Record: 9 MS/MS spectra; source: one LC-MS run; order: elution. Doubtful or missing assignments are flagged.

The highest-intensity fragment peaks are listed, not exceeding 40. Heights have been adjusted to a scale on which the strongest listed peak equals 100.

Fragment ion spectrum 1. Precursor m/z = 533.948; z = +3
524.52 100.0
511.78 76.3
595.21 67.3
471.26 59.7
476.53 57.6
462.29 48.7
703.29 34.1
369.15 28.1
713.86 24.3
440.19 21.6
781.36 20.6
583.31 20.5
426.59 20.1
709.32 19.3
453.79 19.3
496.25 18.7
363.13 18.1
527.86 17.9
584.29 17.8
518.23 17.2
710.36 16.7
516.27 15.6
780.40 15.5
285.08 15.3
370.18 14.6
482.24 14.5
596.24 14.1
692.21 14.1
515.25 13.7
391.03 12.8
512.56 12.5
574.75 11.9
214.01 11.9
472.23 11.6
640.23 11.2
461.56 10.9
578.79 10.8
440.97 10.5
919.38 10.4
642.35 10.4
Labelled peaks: 578.79 y10 2+ | 515.25 b5 | 496.25 y4 or b9 2+
Best match: GDDRAEALYLHALR
Match probability: 60%
Precursor neutral mass: 1598.822 Da

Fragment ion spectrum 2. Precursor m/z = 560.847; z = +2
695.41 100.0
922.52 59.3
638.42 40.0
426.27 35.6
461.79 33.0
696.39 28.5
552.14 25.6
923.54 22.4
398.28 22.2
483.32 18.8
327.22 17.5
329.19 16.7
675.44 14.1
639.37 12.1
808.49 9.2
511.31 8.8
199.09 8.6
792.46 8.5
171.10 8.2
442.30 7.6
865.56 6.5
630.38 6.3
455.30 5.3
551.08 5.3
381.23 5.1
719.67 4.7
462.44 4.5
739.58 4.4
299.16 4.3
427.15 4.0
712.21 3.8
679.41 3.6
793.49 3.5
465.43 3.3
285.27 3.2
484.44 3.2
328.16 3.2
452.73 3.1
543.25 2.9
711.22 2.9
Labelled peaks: 329.19 y3 +GPR | 442.30 y4 +L | 638.42 y6 +PV | 695.41 y7 +G | 808.49 y8 +L | 865.56 y9 +G | 922.52 y10 +G | 461.79 y10 2+ | 511.31 y11 2+ +V | 199.09 b2 +VV | 426.27 b5 +GGL | 483.32 b6 +G | 679.41 b8 +PV | 792.46 b9 +L | 171.10 a2 | 285.27 a4 | 398.28 a5 | 455.30 a6 | 552.14 parent-H2O 2+ | 427.15 b5 M+1 | 484.44 b6 M+1 | 639.37 y6 M+1 | 696.39 y7 M+1 | 793.49 b9 M+1 | 923.54 y10 M+1
Best match: VVGGLGPVLGPR
Match probability: 99%
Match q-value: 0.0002; Protein match: Large ribosomal subunit protein uL1 (rplA, A0A1E7YQK7); Precursor neutral mass: 1119.679 Da

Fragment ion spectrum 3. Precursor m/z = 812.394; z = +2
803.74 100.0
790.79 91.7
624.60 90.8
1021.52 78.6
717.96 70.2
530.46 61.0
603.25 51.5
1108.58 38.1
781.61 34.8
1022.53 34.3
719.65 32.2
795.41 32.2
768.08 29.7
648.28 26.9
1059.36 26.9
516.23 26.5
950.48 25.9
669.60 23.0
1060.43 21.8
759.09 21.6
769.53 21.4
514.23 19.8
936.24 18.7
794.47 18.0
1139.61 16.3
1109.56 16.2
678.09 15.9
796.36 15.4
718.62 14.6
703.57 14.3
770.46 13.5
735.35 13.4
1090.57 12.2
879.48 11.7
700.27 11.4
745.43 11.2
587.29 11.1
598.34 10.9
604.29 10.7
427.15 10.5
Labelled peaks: 516.23 y5 | 603.25 y6 +S | 745.43 y8 +AA | 879.48 b8 | 950.48 b9 +A | 1021.52 b10 +A | 1108.58 b11 +S | 1090.57 b11-H2O | 803.74 parent-H2O 2+ | 604.29 y6 M+1 | 1022.53 b10 M+1 | 1109.56 b11 M+1
Best match: LPLPEEEAAASPEAEA
Match probability: 90%
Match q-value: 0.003; Protein match: RNA-binding protein Hfq (hfq, A0A1E7YTU3); Precursor neutral mass: 1622.773 Da

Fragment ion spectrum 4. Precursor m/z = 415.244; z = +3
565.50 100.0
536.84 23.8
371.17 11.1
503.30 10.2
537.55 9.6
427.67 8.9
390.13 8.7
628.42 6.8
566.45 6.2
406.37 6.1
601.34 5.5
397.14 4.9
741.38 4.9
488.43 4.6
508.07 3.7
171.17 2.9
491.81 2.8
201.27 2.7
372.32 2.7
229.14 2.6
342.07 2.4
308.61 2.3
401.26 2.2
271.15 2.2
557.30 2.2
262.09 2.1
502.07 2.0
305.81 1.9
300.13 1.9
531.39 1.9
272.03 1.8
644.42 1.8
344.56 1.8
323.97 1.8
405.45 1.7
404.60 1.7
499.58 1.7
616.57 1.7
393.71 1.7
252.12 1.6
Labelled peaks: 262.09 y2 +SR | 390.13 y3 +Q | 503.30 y4 +L | 308.61 y5 2+ +L | 557.30 b5 | 628.42 b6 +A | 741.38 b7 +L | 371.17 b7 2+ | 427.67 b8 2+ +L | 491.81 b9 2+ +Q
Best match: RGEITALLQSR
Match probability: 99%
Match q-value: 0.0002; Protein match: Branched-chain-amino-acid aminotransferase (ilvE, A0A1E7YWG9); Precursor neutral mass: 1242.710 Da

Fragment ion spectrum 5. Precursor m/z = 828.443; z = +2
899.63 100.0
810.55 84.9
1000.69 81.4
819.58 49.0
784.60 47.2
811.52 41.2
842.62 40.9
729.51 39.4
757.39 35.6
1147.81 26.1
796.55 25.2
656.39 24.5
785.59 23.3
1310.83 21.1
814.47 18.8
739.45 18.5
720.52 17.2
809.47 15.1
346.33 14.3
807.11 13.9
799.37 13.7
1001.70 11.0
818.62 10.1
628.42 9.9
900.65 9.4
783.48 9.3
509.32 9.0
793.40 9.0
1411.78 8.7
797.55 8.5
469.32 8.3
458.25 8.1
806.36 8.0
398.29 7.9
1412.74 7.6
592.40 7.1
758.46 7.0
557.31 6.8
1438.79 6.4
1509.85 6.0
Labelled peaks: 842.62 y8 | 899.63 y9 +G | 1000.69 y10 +T | 1147.81 y11 +F | 1310.83 y12 +Y | 346.33 b3 +VVM[Oxidation] | 509.32 b4 +Y | 656.39 b5 +F | 757.39 b6 +T | 814.47 b7 +G | 1438.79 b13 | 1509.85 b14 +A | 720.52 y13-H2O 2+ | 739.45 b6-H2O | 796.55 b7-H2O | 628.42 a5 | 729.51 y13 2+ or a6 | 819.58 parent-H2O 2+ | 758.46 b6 M+1 | 797.55 b7-H2O M+1 | 900.65 y9 M+1 | 1001.70 y10 M+1
Best match: VVM[Oxidation]YFTGPATELLAK
Match probability: 99%
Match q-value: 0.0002; Protein match: Peroxiredoxin (BAE27_10175, A0A1E7YLH9); Precursor neutral mass: 1654.871 Da

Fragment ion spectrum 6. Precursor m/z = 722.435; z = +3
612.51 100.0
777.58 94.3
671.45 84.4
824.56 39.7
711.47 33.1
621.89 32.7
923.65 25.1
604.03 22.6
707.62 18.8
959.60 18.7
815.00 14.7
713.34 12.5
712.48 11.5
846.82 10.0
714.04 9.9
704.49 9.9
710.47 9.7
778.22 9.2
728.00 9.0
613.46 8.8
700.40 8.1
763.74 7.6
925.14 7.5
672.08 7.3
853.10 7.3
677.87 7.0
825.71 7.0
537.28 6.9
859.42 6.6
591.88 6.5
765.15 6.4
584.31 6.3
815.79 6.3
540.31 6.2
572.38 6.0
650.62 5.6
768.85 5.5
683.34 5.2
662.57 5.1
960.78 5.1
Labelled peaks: 612.51 y6 | 711.47 y7 +V | 824.56 y8 +I | 923.65 y9 +V | 604.03 y12 2+ +PSV | 815.00 y16 2+ | 537.28 b5 | 959.60 b9 | 572.38 b11 2+ +PS | 621.89 b12 2+ +V | 671.45 b13 2+ +V | 728.00 b14 2+ +I | 777.58 b15 2+ +V | 613.46 y6 M+1 | 712.48 y7 M+1 | 825.71 y8 M+1 | 960.78 b9 M+1
Best match: KTGHLPPLDPSVVIVPAGIVR
Match probability: 90%
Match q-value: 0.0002; Protein match: Uncharacterized protein (BAE27_00360, A0A1E7YRS2); Precursor neutral mass: 2164.283 Da

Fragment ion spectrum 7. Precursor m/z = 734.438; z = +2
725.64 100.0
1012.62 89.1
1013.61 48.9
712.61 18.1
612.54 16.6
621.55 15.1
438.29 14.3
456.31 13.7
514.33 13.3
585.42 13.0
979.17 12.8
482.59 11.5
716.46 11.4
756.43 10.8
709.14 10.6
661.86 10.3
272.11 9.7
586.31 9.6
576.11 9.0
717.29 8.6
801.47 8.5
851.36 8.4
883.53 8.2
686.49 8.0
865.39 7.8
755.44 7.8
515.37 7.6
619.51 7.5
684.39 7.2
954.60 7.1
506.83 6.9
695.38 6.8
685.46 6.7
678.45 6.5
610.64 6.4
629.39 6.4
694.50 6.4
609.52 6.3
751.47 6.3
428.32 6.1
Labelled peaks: 686.49 y6 | 1012.62 y10 | 506.83 y10 2+ | 621.55 y13 2+ +AGT | 456.31 b5 | 612.54 y13-H2O 2+ | 438.29 b5-H2O | 428.32 a5 | 725.64 parent-H2O 2+ | 1013.61 y10 M+1
Best match: LLAGTPASAIDAVIR
Match probability: 90%
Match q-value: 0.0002; Protein match: Phosphoserine phosphatase (BAE27_05675, A0A1E7YNY2); Precursor neutral mass: 1466.861 Da

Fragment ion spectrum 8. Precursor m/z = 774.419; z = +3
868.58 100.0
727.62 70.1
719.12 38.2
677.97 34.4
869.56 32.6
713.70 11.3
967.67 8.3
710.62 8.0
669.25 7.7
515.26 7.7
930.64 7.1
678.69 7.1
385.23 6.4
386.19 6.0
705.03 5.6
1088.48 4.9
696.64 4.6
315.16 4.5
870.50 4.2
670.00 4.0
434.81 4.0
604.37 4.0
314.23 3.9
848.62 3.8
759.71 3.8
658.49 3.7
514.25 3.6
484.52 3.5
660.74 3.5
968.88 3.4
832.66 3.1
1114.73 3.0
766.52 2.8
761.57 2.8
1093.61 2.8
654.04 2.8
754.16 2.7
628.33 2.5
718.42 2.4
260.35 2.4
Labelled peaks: 658.49 y6 | 868.58 y8 +PL | 434.81 y8 2+ | 967.67 y9 +V | 484.52 y9 2+ | 1114.73 y10 +F | 1093.61 b11 | 604.37 b12 2+ +N | 677.97 b13 2+ +F | 727.62 b14 2+ +V | 832.66 b16 2+ +PL | 869.56 y8 M+1
Best match: GGNAPHFIEAVNFVPLPESVVK
Match probability: 90%
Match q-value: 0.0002; Protein match: Phosphate-binding protein PstS (BAE27_10160, A0A1E7YL86); Precursor neutral mass: 2320.235 Da

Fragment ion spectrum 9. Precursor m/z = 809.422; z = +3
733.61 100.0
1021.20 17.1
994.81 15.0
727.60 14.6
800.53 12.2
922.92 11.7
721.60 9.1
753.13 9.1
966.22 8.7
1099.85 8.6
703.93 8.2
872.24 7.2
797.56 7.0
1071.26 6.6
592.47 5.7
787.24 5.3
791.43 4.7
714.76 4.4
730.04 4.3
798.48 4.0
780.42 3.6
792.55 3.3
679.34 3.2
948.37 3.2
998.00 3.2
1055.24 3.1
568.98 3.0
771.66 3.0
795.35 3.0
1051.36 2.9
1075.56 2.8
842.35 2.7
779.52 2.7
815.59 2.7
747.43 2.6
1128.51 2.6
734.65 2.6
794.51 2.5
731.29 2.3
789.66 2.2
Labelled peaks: 592.47 y11 2+ | 815.59 y15 2+ | 922.92 y17 2+ +TL | 966.22 y18 2+ +S | 994.81 y19 2+ +G | 1099.85 y21 2+ +PL | 733.61 y21 3+ | 797.56 b8 | 1128.51 b11 +PSF | 727.60 b14 2+ +DLP | 800.53 y7-NH3 | 779.52 b8-H2O | 798.48 b8 M+1
Best match: DLPLGSTLPSFDLPVGGGEGRWR
Match probability: 90%
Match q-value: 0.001; Protein match: Alkyl hydroperoxide reductase (BAE27_14375, A0A1E7YTC9); Precursor neutral mass: 2425.244 Da

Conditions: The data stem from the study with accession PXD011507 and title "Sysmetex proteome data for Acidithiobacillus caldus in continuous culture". Derived from Acidithiobacillus caldus. Reference proteome of the acidophilic sulfur-oxidising bacterium Acidithiobacillus caldus grown axenically in continuous culture, part of a biomining project studying planktonic and biofilm cells of single and mixed acidophile cultures on chalcopyrite. Experimental condition: strain: DSM 8584; genome: GCF_000175575.2; setting: axenic continuous culture, 38 °C; medium: Mackintosh basal salt medium with 5 mM potassium tetrathionate, pH 2.0. Digestion was done with trypsin. Precursors were fragmented using CID; instrument: LTQ Orbitrap Elite. Fragment m/z values are accurate only to about 0.5.